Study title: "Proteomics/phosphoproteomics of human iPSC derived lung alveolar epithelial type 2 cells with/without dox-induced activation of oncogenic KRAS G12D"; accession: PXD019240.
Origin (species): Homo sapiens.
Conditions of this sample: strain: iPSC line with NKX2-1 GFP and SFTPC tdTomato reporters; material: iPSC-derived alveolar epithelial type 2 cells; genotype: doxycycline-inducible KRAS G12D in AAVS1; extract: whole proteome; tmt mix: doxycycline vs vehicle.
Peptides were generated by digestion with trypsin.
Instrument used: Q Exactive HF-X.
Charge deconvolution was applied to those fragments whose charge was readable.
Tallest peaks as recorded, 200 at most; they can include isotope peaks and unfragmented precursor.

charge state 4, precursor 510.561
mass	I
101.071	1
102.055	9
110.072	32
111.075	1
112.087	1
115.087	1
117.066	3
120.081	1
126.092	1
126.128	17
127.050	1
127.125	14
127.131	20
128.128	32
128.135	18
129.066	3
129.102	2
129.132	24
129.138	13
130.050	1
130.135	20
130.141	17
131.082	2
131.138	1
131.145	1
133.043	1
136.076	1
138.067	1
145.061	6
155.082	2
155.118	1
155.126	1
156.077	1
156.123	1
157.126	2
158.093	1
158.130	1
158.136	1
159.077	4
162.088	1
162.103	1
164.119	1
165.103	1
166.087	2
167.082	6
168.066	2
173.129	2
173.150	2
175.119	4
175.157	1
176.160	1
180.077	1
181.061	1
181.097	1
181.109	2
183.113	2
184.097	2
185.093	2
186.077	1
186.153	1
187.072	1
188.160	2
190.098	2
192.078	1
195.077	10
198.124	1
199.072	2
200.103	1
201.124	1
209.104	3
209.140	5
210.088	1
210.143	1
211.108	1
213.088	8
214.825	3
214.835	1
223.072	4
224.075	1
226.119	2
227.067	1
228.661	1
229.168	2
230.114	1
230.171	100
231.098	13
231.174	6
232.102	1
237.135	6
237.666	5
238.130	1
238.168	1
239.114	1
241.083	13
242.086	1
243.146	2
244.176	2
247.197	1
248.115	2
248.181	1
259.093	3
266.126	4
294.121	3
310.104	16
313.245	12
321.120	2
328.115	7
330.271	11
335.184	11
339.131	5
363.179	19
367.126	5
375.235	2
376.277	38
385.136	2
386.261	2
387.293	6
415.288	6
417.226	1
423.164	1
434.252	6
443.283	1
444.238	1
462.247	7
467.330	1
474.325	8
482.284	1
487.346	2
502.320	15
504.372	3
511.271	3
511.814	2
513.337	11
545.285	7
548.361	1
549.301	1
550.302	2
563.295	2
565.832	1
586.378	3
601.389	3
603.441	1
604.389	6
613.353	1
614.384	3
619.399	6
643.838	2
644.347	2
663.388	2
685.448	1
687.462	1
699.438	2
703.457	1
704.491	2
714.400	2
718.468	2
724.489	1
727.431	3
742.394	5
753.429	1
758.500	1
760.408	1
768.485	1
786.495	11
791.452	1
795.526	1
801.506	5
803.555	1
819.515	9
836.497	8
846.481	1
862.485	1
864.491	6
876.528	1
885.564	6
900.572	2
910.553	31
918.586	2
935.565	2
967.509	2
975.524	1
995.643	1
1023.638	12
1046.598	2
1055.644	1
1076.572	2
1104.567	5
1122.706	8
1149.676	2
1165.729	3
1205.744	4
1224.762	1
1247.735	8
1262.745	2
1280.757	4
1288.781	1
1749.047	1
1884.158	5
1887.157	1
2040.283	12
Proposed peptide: [+229.1629]-K[+229.1629]HADIVTTTTHK[+229.1629], 99%
Modified residues: a TMT 6/10/11-plex tag on the N-terminus, a TMT 6/10/11-plex tag on K1 and a TMT 6/10/11-plex tag on K12 | Formula: C82[13C]12H158N21[15N]3O25 | Matched intensity: 45% | Bond coverage: 8 of 11 | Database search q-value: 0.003 | From protein: Serine hydroxymethyltransferase, mitochondrial (SHMT2, P34897) | Measured neutral mass: 2038.215 Da
Peak assignments:
m/z 110.072: immonium H
m/z 111.075: immonium H isotope
m/z 126.128: reporter
m/z 127.125: reporter
m/z 127.131: reporter
m/z 128.128: reporter
m/z 128.135: reporter
m/z 129.132: reporter
m/z 129.138: reporter
m/z 130.135: reporter
m/z 130.141: reporter
m/z 131.138: reporter
m/z 131.145: reporter
m/z 230.171: whole tag
m/z 231.174: whole tag isotope
m/z 376.277: y1+
m/z 513.337: y2+
m/z 614.384: y3+
m/z 724.489: b2+
m/z 795.526: b3+
m/z 910.553: b4+
m/z 995.643: a5+
m/z 1023.638: b5+
m/z 1122.706: b6+
m/z 1205.744: b7-H2O+